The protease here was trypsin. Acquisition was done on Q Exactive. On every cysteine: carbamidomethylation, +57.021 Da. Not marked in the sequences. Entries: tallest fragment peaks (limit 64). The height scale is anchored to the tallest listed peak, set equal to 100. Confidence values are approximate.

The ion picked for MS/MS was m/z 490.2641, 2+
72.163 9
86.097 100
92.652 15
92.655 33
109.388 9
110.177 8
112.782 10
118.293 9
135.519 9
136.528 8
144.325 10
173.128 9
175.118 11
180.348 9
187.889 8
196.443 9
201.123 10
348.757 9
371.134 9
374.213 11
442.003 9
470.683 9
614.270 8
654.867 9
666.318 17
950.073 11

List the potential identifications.
LSIYEAQR, probability 95%

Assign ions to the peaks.
86.097 [immonium L/I] | 173.128 [a2] | 175.118 [y1] | 201.123 [b2] | 374.213 [y3] | 666.318 [y5]

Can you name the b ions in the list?
b2.

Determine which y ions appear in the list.
y1, y3 and y5.

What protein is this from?
Epiplakin 1 (EPPK1, A0A671YTV5), residues 592 to 599.